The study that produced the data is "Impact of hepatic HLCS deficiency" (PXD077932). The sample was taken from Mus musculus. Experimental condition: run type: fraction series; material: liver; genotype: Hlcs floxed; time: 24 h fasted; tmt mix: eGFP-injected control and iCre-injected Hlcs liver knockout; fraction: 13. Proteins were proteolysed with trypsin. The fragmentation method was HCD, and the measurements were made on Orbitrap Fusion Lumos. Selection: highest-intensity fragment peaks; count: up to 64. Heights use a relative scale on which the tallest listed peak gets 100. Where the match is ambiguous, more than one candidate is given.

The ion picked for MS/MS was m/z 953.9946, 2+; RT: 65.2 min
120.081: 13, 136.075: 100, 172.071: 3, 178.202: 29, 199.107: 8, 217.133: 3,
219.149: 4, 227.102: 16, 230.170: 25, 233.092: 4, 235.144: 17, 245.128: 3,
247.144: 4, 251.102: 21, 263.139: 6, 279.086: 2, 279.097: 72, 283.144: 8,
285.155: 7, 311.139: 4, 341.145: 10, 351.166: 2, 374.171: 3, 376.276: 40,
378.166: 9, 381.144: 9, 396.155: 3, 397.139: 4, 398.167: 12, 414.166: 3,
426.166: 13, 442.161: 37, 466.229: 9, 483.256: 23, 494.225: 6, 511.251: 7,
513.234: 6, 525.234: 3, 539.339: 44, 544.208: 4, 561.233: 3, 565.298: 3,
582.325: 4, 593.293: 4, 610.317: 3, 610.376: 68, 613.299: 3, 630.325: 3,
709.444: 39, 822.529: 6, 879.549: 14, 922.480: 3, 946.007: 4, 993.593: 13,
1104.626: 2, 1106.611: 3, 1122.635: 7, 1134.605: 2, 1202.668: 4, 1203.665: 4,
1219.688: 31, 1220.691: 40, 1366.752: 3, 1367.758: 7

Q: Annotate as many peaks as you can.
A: {"y_1": 376.276, "y_2": 539.339, "y_3": 610.376, "y_4": 709.444, "y_5": 822.529, "y_6": 879.549, "y_7": 993.593, "y_8": 1122.635, "y_9": 1219.688, "y_10": 1366.752, "b_2": 279.097, "b_3": 442.161, "y_8-H2O": 1104.626, "y_9-NH3": 1202.668, "a_2": 251.102, "a_3": 414.166, "int(NG)": 172.071, "int(PE-CO)": 199.107, "int(FP-CO)": 217.133, "int(VF-CO)": 219.149, "int(PE)": 227.102, "int(YV-CO)": 235.144, "int(FP)": 245.128, "int(VF)": 247.144, "int(YV)": 263.139, "int(NGL)": 285.155, "int(PEN)": 341.145, "int(FPE)": 374.171, "int(DYV)": 378.166, "int(PENG)": 398.167, "int(PENGL)": 511.251, "int(DYVF)": 525.234, "int(PENGLV)": 610.317, "immonium F": 120.081, "immonium Y": 136.075, "intact tag": 230.170, "y_9-NH3 M+1": 1203.665, "y_9 M+1": 1220.691}

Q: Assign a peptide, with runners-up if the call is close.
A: YDYVFPENGLVAYK(+229.16)
Est. probability: 99%